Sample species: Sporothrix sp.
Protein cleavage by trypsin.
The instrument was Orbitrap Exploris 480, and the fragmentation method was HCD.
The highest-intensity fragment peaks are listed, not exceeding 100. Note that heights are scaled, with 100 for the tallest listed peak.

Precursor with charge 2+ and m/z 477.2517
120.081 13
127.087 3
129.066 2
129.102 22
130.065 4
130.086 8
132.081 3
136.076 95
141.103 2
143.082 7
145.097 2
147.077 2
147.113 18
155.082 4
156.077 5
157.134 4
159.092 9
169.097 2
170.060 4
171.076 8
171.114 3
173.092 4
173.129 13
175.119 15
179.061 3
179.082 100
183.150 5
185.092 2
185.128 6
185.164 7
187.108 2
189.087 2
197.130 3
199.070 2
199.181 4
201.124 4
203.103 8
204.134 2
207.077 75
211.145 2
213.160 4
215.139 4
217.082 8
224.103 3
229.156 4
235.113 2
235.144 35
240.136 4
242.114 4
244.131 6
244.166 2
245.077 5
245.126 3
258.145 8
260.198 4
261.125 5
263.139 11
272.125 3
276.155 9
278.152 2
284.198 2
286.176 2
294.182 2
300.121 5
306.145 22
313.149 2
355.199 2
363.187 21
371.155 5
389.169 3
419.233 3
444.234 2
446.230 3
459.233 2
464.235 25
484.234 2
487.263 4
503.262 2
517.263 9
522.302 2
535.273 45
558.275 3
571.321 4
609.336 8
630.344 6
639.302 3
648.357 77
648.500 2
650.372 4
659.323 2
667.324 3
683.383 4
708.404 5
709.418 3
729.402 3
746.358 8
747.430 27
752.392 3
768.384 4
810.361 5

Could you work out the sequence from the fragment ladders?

Neutral precursor mass: 952.489 Da, from m/z 477.2517 at charge 2+.

y fragments, read from the C-terminus, starting with one water and one proton (19.018):
y1 147.113: +128.095 = K
y2 276.155: +129.042 = E
y3 363.187: +87.032 = S
y4 464.235: +101.048 = T
y5 535.273: +71.038 = A
y6 648.357: +113.084 = L/I
y7 747.430: +99.073 = V
The last y ion falls 206.07 short of MH+, which corresponds to Y with the terminal +43.01

b-ion ladder, read starting at the N-terminus, from a single proton (1.007):
b1 207.077: +206.070 = Y with the terminal +43.01
b2 306.145: +99.068 = V
b3 419.233: +113.088 = L/I

The matching peptide is [Carbamyl]-YVIATSEK; 952.487 Da is its calculated mass. Note that the steps do not separate L from I.

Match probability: 0.90
Annotation: 179.082 (a1); 136.076 (immonium Y); 648.357 (y6); 207.077 (b1); 535.273 (y5); 747.430 (y7); 464.235 (y4); 129.102 (y1-H2O); 306.145 (b2); 363.187 (y3); 147.113 (y1); 276.155 (y2); 517.263 (y5-H2O); 217.082 (int. SE); 130.086 (y1-NH3); 171.076 (int. TS-H2O); 258.145 (y2-H2O); 185.164 (int. VI-CO); 630.344 (y6-H2O); 185.128 (int. IA); 155.082 (int. AT-H2O); 213.160 (int. VI); 157.134 (int. IA-CO); 173.092 (int. AT); 389.169 (int. ATSE); 446.230 (y4-H2O); 419.233 (b3); 189.087 (int. TS); 278.152 (a2); 286.176 (int. IAT); 284.198 (int. VIA); 199.070 (int. SE-H2O); 145.097 (int. AT-CO)